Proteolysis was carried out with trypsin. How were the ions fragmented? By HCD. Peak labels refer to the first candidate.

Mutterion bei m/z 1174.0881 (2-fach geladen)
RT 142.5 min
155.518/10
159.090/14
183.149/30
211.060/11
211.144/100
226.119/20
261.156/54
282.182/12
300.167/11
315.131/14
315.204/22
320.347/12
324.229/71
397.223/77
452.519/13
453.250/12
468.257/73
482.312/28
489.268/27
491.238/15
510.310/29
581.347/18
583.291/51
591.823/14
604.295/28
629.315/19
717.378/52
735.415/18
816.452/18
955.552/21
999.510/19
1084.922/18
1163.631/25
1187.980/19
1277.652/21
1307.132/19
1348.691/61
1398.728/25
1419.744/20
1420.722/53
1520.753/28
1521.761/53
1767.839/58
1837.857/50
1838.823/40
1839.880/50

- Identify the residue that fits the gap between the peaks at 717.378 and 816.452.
  It works out to 99.074, which fits valine (V) (residue mass 99.068).

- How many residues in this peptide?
  Residue count: 21.

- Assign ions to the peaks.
  y2 +NK = 261.16; y4 +EV = 489.27; y5 +D = 604.30; y6 +L = 717.38; y7 +V = 816.45; y11 = 1277.65; y12 +A = 1348.69; y14 +TA = 1520.75; y17 +ADM = 1837.86; b2 +LP = 211.14; b3 +L = 324.23; b4 +W = 510.31; b5 +A = 581.35; b9 = 999.51; a2 = 183.15; a4 = 482.31; internal DAQ = 315.13; internal PLW = 397.22; internal PLWAD = 583.29; imm. W = 159.09

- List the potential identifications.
  LPLWADMTAADAQFVLDEVNK
Confidence in the match: almost certain, 99%

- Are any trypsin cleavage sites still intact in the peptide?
  No site was missed.

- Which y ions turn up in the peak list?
  y2, y4, y5, y6, y7, y11, y12, y14 and y17.